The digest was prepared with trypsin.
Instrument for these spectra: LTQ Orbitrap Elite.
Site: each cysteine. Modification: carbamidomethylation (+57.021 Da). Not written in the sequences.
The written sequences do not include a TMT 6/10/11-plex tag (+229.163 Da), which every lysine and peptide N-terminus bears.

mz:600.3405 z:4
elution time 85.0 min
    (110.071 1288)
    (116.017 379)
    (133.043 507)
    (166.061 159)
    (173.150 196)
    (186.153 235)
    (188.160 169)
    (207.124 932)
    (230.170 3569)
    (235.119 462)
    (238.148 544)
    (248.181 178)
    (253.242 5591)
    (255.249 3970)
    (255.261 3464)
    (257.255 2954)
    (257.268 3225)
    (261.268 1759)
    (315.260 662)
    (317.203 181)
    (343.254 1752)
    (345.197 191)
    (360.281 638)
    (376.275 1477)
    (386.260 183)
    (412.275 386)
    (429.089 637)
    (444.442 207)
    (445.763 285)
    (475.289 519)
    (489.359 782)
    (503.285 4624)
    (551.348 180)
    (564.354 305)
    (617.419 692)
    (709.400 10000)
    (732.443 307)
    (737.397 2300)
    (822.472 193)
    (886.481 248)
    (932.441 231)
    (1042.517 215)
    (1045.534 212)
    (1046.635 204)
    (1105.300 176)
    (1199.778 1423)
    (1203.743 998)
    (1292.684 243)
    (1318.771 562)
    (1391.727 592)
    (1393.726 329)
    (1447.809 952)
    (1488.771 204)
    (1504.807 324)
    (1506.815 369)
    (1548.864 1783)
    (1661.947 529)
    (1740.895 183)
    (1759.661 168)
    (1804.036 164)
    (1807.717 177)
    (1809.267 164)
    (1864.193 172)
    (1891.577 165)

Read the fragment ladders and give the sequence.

At charge 4+, a precursor m/z of 600.3405 gives a neutral mass of 2397.333 Da.

Stepping through the y ions from the C-terminus, beginning from water plus a proton (19.018):
y1 376.275: +357.257 = K(+229.16)
y2 489.359: +113.084 = L/I
y3 617.419: +128.060 = Q
y4 732.443: +115.024 = D
y6 1203.743: +471.300 = maybe K(+229.16) + N; order not shown
y7 1318.771: +115.028 = D
y8 1447.809: +129.038 = E
y9 1548.864: +101.055 = T
y10 1661.947: +113.083 = L/I
From the last y ion to the whole peptide (MH+): 736.39 = a gap of unknown composition

b-ion ladder, read starting at the N-terminus, from a single proton (1.007):
b1 343.254: +342.247 = L/I with the terminal +229.16
b2 503.285: +160.031 = C(+57.02)
b4 737.397: +234.112 = maybe A + Y, or F + S, or H + P; order not shown

So far the sequence reads LC(234.112 Da)LTED(471.300 Da)DQLK, with masses in place of the unread parts. Any L could be I.

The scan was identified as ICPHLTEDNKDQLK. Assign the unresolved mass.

The gap of 234.112 is PH, calculated 234.112.
The gap of 471.300 is NK[TMT6plex], calculated 471.301.
Total: 2397.329 Da calculated, 2397.333 Da from the precursor.

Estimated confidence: secure, 99%
Peak annotations: y1 = 376.275, y2 = 489.359, y3 = 617.419, y4 = 732.443, y6 = 1203.743, y7 = 1318.771, y8 = 1447.809, y9 = 1548.864, y10 = 1661.947, b1 = 343.254, b2 = 503.285, b4 = 737.397, y10-H2O 2+ = 822.472, a1 = 315.260, a2 = 475.289, a4 = 709.400, immonium H = 110.071, immonium C(cam) = 133.043, cleaved tag = 230.170